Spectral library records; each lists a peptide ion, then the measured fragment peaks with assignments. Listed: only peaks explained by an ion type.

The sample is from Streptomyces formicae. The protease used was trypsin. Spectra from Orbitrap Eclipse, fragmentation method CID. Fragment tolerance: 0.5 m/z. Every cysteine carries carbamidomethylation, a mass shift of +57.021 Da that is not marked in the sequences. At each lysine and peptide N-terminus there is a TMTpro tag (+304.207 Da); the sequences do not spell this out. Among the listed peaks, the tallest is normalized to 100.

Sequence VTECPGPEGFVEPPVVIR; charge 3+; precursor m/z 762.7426
340.68:11 [y(6)++]  387.28:26 [y(3)+]  404.27:11 [b(1)+]  587.78:14 [b(8)++]  616.29:33 [b(9)++]
634.39:25 [b(3)+]  670.25:18 [y(12)++]  680.52:100 [y(6)+]  681.45:53 [y(6)+ M+1]  689.83:56 [b(10)++]
739.35:48 [b(11)++]  747.37:40 [y(14)++]  794.42:75 [b(4)+]  795.39:39 [b(4)+ M+1]  804.36:17 [b(12)++]
809.47:66 [y(7)+]  810.49:43 [y(7)+ M+1]  908.56:49 [y(8)+]  909.62:36 [y(8)+ M+1]  948.49:21 [b(6)+]
949.51:12 [b(6)+ M+1]  1055.60:8 [y(9)+]  1057.02:12 [b(17)++]  1112.64:11 [y(10)+]  1174.51:7 [b(8)+]
1606.85:14 [b(12)+]
Conf.: 0.99

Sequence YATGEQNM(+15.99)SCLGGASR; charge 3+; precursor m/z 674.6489
262.14:19 [y(2)+]  390.22:17 [y(4)+]  447.21:41 [y(5)+]  448.26:13 [y(5)+ M+1]  539.34:12 [b(2)+]
560.37:21 [y(6)+]  598.73:11 [y(11)++]  608.32:54 [b(8)++]  622.26:38 [b(3)-H2O+]  651.81:16 [b(9)++]
663.18:100 [y(12)++]  720.40:12 [y(7)+]  807.35:28 [y(8)+]  826.45:12 [b(5)+]  845.84:13 [b(13)++]
880.94:10 [b(14)++]  954.49:19 [b(6)+ or y(9)+]
Conf.: 0.99